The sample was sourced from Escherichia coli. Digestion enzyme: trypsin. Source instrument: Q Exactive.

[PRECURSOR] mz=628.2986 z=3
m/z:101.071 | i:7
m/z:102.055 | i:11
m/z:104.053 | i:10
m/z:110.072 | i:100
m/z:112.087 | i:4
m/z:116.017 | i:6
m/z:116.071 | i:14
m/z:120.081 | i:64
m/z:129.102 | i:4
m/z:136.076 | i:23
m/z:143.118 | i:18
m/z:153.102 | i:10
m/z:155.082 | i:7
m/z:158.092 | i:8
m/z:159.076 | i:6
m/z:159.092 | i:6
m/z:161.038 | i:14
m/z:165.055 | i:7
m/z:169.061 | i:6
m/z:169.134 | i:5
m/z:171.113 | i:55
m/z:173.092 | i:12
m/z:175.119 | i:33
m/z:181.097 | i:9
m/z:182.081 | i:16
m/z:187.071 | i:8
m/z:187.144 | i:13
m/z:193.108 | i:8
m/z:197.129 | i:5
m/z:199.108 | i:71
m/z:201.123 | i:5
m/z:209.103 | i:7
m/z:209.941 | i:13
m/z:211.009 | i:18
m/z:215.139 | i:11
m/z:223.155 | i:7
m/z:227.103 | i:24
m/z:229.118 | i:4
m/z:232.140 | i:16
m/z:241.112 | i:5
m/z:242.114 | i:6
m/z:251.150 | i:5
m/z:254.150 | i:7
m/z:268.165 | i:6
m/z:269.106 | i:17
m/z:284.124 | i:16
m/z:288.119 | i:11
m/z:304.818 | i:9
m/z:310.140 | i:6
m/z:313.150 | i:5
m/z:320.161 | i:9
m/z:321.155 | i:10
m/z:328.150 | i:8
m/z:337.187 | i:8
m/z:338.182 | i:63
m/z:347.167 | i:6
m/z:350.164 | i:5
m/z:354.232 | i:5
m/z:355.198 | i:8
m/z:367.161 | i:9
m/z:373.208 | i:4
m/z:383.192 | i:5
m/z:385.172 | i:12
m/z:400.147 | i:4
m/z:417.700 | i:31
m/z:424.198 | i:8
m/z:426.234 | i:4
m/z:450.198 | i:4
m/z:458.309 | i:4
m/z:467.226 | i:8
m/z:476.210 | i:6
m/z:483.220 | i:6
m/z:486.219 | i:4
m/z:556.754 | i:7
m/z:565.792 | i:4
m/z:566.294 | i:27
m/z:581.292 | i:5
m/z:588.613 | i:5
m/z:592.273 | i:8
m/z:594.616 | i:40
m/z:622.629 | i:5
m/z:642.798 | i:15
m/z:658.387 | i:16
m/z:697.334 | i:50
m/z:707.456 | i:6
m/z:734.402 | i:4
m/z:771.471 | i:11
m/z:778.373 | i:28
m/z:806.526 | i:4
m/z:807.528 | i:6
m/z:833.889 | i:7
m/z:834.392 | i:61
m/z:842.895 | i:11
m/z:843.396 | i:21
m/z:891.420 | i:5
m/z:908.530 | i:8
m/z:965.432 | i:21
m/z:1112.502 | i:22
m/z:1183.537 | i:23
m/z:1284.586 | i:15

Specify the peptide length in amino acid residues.
The peptide has 16 residues.

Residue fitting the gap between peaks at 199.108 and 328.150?
Observed 129.042, residue mass 129.043, matched to glutamate (E).

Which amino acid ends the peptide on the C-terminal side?
Arginine [R].

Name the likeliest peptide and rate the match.
TPEGTITAFMHMVEYR (confidence 0.99)

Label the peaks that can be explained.
102.06 imm(E)
104.05 imm(M)
110.07 imm(H)
112.09 imm(R-NH3)
120.08 imm(F)
136.08 imm(Y)
155.08 internal-TA-H2O
158.09 y1-NH3+
159.08 internal-GT
169.06 internal-EG-H2O
171.11 a2+
173.09 internal-TA
175.12 y1+
181.10 b2-H2O+
187.07 internal-EG
187.14 internal-TI-CO
197.13 internal-TI-H2O
199.11 b2+
201.12 internal-VE-CO
215.14 internal-TI
227.10 internal-PE
229.12 internal-VE
241.11 internal-MH-CO
269.11 internal-MH
284.12 internal-PEG
288.12 internal-EGT
310.14 b3-H2O+
320.16 internal-TAF
321.16 y2-NH3+
328.15 b3+
338.18 y2+
367.16 b4-H2O+
373.21 internal-GTIT
385.17 b4+
400.15 internal-MHM
417.70 y6++
450.20 y3-NH3+
467.23 y3+
483.22 y7++
486.22 b5+
556.75 y8++
566.29 y4+
581.29 b6-H2O+
592.27 y9++
594.62 y15+++
622.63 precursor-NH3+++
642.80 y10++
697.33 y5+
778.37 y13++
833.89 y14-H2O++
834.39 y6+
842.90 y14++
843.40 y14++ M+1
891.42 y15++
965.43 y7+
1112.50 y8+
1183.54 y9+
1284.59 y10+